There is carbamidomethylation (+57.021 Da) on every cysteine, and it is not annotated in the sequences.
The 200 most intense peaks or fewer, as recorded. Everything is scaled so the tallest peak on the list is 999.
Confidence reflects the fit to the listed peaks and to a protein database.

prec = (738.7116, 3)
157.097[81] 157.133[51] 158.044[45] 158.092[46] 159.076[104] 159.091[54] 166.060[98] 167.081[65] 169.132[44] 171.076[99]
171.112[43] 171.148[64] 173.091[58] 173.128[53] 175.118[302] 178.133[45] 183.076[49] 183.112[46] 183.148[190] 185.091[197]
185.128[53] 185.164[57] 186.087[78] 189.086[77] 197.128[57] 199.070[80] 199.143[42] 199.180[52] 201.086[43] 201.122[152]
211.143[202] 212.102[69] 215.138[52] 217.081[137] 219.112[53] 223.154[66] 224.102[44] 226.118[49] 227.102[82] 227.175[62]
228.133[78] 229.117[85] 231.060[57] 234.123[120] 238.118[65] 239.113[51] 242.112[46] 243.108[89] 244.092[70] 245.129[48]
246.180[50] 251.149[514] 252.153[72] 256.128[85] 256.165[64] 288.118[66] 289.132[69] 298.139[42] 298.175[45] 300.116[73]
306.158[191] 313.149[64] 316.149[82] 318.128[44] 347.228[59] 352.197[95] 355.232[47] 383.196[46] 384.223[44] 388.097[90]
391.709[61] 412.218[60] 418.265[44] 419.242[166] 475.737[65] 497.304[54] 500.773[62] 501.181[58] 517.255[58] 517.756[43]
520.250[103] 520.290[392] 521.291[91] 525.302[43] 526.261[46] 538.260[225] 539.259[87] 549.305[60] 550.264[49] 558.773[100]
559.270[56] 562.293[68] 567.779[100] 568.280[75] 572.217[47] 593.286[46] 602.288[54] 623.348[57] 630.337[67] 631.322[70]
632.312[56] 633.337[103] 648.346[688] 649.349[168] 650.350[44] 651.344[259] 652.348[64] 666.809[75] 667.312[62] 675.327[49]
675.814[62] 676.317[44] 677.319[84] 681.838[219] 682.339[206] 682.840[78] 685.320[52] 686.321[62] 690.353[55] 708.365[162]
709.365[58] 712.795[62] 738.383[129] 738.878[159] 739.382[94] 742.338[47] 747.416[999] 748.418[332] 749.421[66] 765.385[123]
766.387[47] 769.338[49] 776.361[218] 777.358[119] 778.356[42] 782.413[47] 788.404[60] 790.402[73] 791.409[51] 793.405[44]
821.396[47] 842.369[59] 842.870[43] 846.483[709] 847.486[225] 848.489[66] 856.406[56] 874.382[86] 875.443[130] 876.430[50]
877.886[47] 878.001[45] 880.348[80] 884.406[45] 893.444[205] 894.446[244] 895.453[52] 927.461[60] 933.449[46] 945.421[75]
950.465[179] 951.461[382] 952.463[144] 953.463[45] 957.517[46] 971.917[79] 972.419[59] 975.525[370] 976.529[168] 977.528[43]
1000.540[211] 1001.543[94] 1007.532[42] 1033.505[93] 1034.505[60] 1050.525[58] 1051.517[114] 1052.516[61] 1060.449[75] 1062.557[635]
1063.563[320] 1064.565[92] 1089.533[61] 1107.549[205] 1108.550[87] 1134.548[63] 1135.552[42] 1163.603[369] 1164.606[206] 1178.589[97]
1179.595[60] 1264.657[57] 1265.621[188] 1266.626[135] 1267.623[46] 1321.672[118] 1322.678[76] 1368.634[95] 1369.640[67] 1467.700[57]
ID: LHTADIGGQGTTSEVVQTIMR
Probability: 99%
Elemental formula: C92H156N28O33S
Calculated mass: 2213.1110 Da
Explained intensity: 58%
Bonds covered: 18 of 20
Protein: Isocitrate dehydrogenase [NAD] subunit, mitochondrial (IDH3G, A0A671XPW1)
Residues: 383-403
Protein's organism: Sparus aurata
Order not shown by the fragments: L1-H2, A4-D5
Identified fragments: 747.42 (y6); 846.48 (y7); 648.35 (y5); 1062.56 (y9); 251.15 (b2); 520.29 (y4); 975.53 (y8); 1163.60 (y10); 748.42 (y6 13C); 1063.56 (y9 13C); 175.12 (y1); 651.34 (b6); 538.26 (b5); 847.49 (y7 13C); 1164.61 (y10 13C); 893.44 (b9); 306.16 (y2); 950.47 (b10); 649.35 (y5 13C); 976.53 (y8 13C); 419.24 (y3); 708.37 (b7); 201.12 (DI-CO internal); 217.08 (SE internal); 765.39 (b8); 1321.67 (y12); 1051.52 (b11); 159.08 (GT internal); 633.34 (b6-H2O); 520.25 (b5-H2O); 567.78 (b12-H2O²⁺); 171.08 (TS-H2O internal); 1368.63 (b14); 352.20 (b3); 1033.51 (b11-H2O); 1064.57 (y9 13C2); 521.29 (y4 13C); 243.11 (GGQ internal); 539.26 (b5 13C); 229.12 (DI internal); 316.15 (SEV internal); 199.07 (SE-H2O internal); 228.13 (VQ internal); 186.09 (GQ internal); 189.09 (TS internal); 1322.68 (y12 13C); 568.28 (b12-H2O²⁺ 13C); 300.12 (TSE-H2O internal); 252.15 (b2 13C); 631.32 (y5-NH3); 289.13 (y2-NH3); 630.34 (y5-H2O); 1369.64 (b14 13C); 749.42 (y6 13C2); 223.15 (a2); 848.49 (y7 13C2); 288.12 (TAD internal); 475.74 (b10²⁺); 171.15 (VV-CO internal); 652.35 (b6 13C); 1134.55 (b12-H2O); 675.81 (b14-H2O²⁺); 1052.52 (b11 13C); 1034.51 (b11-H2O 13C); 709.37 (b7 13C); 517.26 (b11-H2O²⁺); 173.09 (TA internal); 1264.66 (y11); 1467.70 (b15); 197.13 (TI-H2O internal); 623.35 (a6); 690.35 (b7-H2O); 215.14 (TI internal); 239.11 (HT internal); 245.13 (IM internal); 766.39 (b8 13C); 957.52 (y8-H2O); 158.09 (y1-NH3); 526.26 (b11²⁺); 383.20 (b8²⁺); 318.13 (TSE internal); 676.32 (b14-H2O²⁺ 13C); 650.35 (y5 13C2); 977.53 (y8 13C2); 517.76 (b11-H2O²⁺ 13C); 171.11 (IG internal); 298.14 (SEV-H2O internal); 199.14 (VV internal); 1135.55 (b12-H2O 13C)

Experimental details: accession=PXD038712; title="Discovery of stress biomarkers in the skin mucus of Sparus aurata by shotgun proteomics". Sample species: Sparus aurata. Experimental condition: material: skin mucus; treatment: hypoxia. Enzymatic digestion was performed using trypsin. Data were collected on Q Exactive.